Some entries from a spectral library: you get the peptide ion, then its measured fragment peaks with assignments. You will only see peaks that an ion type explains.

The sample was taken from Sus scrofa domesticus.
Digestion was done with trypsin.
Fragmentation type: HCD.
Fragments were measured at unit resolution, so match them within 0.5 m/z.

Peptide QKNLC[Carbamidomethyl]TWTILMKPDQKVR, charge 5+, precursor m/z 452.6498
129.2[84] (b2++),
159.1[76] (imm(W)),
175.2[35] (y1+),
240.2[26] (b2-NH3+),
257.1[53] (b2+),
274.1[41] (y2+),
354.2[20] (b3-NH3+),
402.4[21] (y3+),
436.0[36] (y7++),
530.2[14] (y4+),
558.0[44] (y9++),
665.1[37] (y11++),
742.4[100] (y6+),
743.4[38] (y6+ 13C),
870.5[25] (y7+),
1001.6[16] (y8+)
ID confidence: almost certain, 99%

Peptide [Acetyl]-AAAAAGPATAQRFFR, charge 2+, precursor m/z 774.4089
175.1[63] (y1+),
185.1[51] (b2+),
256.2[100] (b3+),
327.2[97] (b4+),
370.2[21] (a5+),
398.1[19] (b5+),
469.2[32] (y3+),
547.4[23] (y9++),
602.5[29] (y11-H2O++),
611.5[50] (y11++),
765.5[52] (precursor-H2O++),
807.4[17] (y6-NH3+),
824.4[30] (y6+),
825.4[19] (y6+ 13C),
1076.5[22] (y9-NH3+),
1093.6[18] (y9+),
1204.7[27] (y11-NH3+),
1221.6[20] (y11+)
ID confidence: almost certain, 99%

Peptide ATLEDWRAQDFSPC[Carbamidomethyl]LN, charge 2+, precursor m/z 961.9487
133.2[24] (y1+),
173.1[8] (b2+),
246.1[29] (y2+),
258.1[93] (a3+),
268.2[14] (b3-H2O+),
406.1[15] (y3+),
485.3[12] (y4-H2O+),
486.2[45] (y4-NH3+),
503.1[100] (y4+),
504.1[17] (y4+ 13C),
590.2[22] (y5+),
872.3[15] (b7+),
873.2[10] (b7+ 13C),
943.4[19] (b8+),
953.0[17] (precursor-H2O++),
1071.6[35] (b9+),
1186.5[52] (b10+),
1207.6[13] (y10+),
1333.6[46] (b11+),
1334.6[20] (b11+ 13C),
1402.7[25] (b12-H2O+),
1420.7[77] (b12+),
1421.6[15] (b12+ 13C)
ID confidence: highly likely, 90%